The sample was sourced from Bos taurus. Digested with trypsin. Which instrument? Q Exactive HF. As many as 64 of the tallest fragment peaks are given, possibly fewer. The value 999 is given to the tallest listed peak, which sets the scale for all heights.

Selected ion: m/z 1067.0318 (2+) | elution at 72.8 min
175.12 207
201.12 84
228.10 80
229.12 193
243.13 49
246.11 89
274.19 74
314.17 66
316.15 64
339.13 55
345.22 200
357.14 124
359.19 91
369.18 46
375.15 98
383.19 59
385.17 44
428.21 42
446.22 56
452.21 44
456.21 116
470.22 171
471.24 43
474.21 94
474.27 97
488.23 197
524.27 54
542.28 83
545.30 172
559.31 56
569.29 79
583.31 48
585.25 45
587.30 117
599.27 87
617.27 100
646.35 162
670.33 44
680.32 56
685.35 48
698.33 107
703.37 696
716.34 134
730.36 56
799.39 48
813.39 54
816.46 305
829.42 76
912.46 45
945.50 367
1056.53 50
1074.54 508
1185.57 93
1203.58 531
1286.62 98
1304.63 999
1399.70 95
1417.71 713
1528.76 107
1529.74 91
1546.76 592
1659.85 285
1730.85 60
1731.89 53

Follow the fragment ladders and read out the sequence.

The neutral mass of the precursor (m/z 1067.0318, 2+) is 2132.049 Da.

y series, read from the C-terminus, starting from water plus a proton (19.018):
y1 175.12: +156.10 = R
y2 274.19: +99.07 = V
y3 345.22: +71.03 = A
y4 474.27: +129.05 = E
y5 545.30: +71.03 = A
y6 646.35: +101.05 = T
y7 703.37: +57.02 = G
y8 816.46: +113.09 = L/I
y9 945.50: +129.04 = E
y10 1074.54: +129.04 = E
y11 1203.58: +129.04 = E
y12 1304.63: +101.05 = T
y13 1417.71: +113.08 = L/I
y14 1546.76: +129.05 = E
y15 1659.85: +113.09 = L/I
From the final y ion to the full peptide (MH+): 473.21 = a gap of unknown composition

From a start of one proton (1.007), the b ions read from the N-terminal end:
b2 229.12: +228.11 = possibly D + L/I, or E + V, or M + P
b3 316.15: +87.03 = S
b5 474.21: +158.06 = possibly A + S, or G + T
b6 587.30: +113.09 = L/I
b7 716.34: +129.04 = E
b8 829.42: +113.08 = L/I

Reading, N- to C-terminus: <gap 228.11>S<gap 158.06>LELTEEELGTAEAVR (unresolved stretches are given as masses). Leu and Ile weigh the same, so both are written L.

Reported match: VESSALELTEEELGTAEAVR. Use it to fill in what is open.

VE accounts for the 228.11 gap (calc. 228.111).
SA accounts for the 158.06 gap (calc. 158.069).
Total: 2132.048 Da calculated, 2132.049 Da from the precursor.

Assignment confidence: firm
Fragment assignments: 175.12: y1, 201.12: a2, 228.10: int SSA-H2O, 229.12: b2, 243.13: int LE, 246.11: int SSA, 274.19: y2, 314.17: int ALE, 316.15: b3, 345.22: y3, 359.19: int SSAL, 375.15: int ESSA, 385.17: b4-H2O, 446.22: a5, 456.21: b5-H2O, 474.21: b5, 474.27: y4, 545.30: y5, 559.31: a6, 569.29: b6-H2O, 587.30: b6, 646.35: y6, 698.33: b7-H2O, 703.37: y7, 716.34: b7, 816.46: y8, 829.42: b8, 912.46: b9-H2O, 945.50: y9, 1056.53: y10-H2O, 1074.54: y10, 1185.57: y11-H2O, 1203.58: y11, 1286.62: y12-H2O, 1304.63: y12, 1399.70: y13-H2O, 1417.71: y13, 1529.74: y14-NH3, 1546.76: y14, 1659.85: y15